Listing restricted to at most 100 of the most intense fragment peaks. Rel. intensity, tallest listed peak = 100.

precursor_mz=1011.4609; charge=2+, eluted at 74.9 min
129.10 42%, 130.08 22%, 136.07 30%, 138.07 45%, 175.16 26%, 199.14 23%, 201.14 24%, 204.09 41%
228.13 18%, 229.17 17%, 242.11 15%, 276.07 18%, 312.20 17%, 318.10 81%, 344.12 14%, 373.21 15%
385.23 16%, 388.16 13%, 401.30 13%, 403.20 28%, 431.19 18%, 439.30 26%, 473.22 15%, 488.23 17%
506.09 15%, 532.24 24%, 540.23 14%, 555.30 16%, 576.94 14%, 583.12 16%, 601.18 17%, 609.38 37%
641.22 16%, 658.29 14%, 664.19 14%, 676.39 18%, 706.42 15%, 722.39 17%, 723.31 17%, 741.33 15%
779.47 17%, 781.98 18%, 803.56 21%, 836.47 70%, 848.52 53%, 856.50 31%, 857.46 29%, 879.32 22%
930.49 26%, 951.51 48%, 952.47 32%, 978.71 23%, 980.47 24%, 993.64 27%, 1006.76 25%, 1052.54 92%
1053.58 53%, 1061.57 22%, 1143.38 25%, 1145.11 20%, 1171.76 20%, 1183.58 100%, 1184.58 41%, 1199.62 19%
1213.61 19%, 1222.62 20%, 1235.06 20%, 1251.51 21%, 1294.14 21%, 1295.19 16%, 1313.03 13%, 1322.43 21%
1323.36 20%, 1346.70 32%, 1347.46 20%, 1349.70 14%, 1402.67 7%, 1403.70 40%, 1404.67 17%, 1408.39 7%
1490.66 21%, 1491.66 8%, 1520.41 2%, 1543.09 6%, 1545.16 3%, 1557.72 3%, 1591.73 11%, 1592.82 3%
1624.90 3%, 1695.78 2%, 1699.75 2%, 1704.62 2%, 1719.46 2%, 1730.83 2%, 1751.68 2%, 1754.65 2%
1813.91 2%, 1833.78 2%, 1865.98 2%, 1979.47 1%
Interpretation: SDDITSGYMTDGGLGLYTR
Posterior probability: 99%
Modifications: none | Molecular formula: C85H132N22O33S | Calculated mass: 2020.9048 Da | Observed mass: 2020.907 Da | Residues the ladder does not order: S1-D3, G15-L16
Fragment annotation: 136.07 (Imm-Y), 175.16 (y1), 276.07 (y2), 318.10 (b3), 403.20 (a4), 431.19 (b4), 439.30 (y3), 532.24 (b5), 601.18 (b6-H2O), 609.38 (y5), 658.29 (b7-H2O), 676.39 (b7), 722.39 (y6), 779.47 (y7), 836.47 (y8), 951.51 (y9), 952.47 (y9 M+1), 1052.54 (y10), 1053.58 (y10 M+1), 1183.58 (y11), 1184.58 (y11 M+1), 1346.70 (y12), 1403.70 (y13), 1404.67 (y13 M+1), 1490.66 (y14), 1491.66 (y14 M+1), 1591.73 (y15), 1592.82 (y15 M+1)

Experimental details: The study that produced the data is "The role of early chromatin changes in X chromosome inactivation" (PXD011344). In terms of species, the sample is from Mus musculus. Nuclear extracts, anti-FLAG M2 magnetic bead IP, on-bead trypsin/LysC digestion, C18 StageTip desalting; nano-LC on 50 cm C18 column, 100 min gradient, Orbitrap Fusion with HCD fragmentation and ion trap MS2; label-free quantification. Protein cleavage by trypsin. Tandem mass spectra were obtained on Orbitrap Fusion by means of HCD fragmentation. MS2 resolution: low (0.5 m/z tolerance).